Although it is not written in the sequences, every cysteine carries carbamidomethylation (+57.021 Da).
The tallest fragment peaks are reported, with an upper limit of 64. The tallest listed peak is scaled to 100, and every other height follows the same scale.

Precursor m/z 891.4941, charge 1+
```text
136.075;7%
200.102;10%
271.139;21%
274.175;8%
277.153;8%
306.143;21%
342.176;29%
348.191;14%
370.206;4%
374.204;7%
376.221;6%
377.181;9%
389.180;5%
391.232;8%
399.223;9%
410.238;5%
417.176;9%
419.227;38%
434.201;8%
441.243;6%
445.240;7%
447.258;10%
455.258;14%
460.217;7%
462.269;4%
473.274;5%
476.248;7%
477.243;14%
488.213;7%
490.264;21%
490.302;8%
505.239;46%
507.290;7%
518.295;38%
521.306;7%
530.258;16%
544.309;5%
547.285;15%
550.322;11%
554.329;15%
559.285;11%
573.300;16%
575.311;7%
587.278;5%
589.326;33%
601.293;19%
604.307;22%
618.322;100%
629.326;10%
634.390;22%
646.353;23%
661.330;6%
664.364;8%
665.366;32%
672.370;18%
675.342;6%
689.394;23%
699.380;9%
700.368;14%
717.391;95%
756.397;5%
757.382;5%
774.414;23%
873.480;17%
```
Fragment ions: 618.322 b6 | 717.391 b7 | 505.239 b5 | 419.227 int AAYL | 342.176 b4 | 774.414 b8 | 689.394 a7 | 271.139 b3 | 306.143 int AAY | 601.293 b6-17 | 873.480 p-18 | 477.243 a5 | 700.368 b7-17 | 348.191 int AYL | 550.322 y5 | 200.102 b2 | 447.258 int AYLV | 699.380 b7-18 | 434.201 int QAAY | 274.175 y3 | 277.153 int YL | 488.213 b5-17 | 136.075 Imm-Y | 376.221 int YLV | 756.397 b8-18 | 757.382 b8-17
Best match: AQAAYLVGV
Estimated confidence: 0.99
Modified residues: none
Formula: C41H66N10O12
Calculated monoisotopic mass: 890.4862 Da
Precursor mass error: +0.7 ppm
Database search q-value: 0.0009
From protein: Talin-1 (TLN1, Q9Y490)
Location: 1441-1449
Precursor neutral mass: 890.487 Da
Residues whose order the peaks leave open: A1-Q2

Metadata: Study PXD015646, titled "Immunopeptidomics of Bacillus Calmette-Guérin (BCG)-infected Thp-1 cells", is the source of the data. Sample details: organism: Homo sapiens infected with Mycobacterium bovis BCG; strain: THP-1; material: macrophage-like cells (PMA-differentiated); treatment: infection with BCG-GFP; extract: HLA class I-bound peptides (W6/32 immunoprecipitation); fraction: pooled odd HPLC fractions. The experiment did not involve protease digestion of the sample. Instrument for these spectra: Orbitrap Fusion Lumos.